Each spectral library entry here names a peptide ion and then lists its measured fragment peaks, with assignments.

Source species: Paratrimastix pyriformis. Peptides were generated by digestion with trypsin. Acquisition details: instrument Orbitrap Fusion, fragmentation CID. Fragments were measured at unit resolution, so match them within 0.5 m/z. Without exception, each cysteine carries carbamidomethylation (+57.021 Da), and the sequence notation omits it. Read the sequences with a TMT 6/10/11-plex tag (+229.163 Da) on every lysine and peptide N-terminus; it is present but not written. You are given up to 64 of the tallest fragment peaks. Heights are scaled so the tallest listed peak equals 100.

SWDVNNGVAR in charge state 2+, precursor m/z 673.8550
229.25	4	y(2)-NH3+
230.17	8	?
248.22	4	?
317.26	6	b(1)+
376.40	4	?
457.53	4	?
475.17	4	a(2)+
493.47	6	?
501.63	14	?
503.52	12	b(2)+
506.79	6	?
521.48	5	?
542.13	3	?
546.18	4	?
584.02	4	?
602.23	3	?
605.14	4	?
617.42	4	?
618.24	100	b(3)+
619.13	10	b(3)+ isotope
620.90	5	?
623.84	6	?
628.10	5	?
630.13	7	?
631.00	6	?
638.59	8	?
641.62	13	?
642.40	4	?
644.21	5	?
646.29	5	?
649.43	4	?
652.65	24	?
655.94	9	?
656.83	7	?
658.67	8	?
665.06	94	precursor-H2O++
695.36	4	?
701.39	5	?
705.45	4	?
712.53	4	?
717.35	10	b(4)+
729.44	94	y(7)+
730.99	7	?
737.55	5	?
740.51	5	?
743.17	4	?
806.57	3	?
831.38	11	b(5)+
844.50	15	y(8)+
932.65	6	?
945.39	8	b(6)+
984.45	4	b(7)-H2O+
1002.48	7	b(7)+
1030.68	17	y(9)+
1101.56	12	b(8)+
1117.58	6	?
1172.73	15	b(9)+
1188.77	14	?
1189.84	14	?
1190.78	8	?
1191.71	30	?
1192.58	12	?
1193.25	4	?
1193.89	4	?
How sure: 99%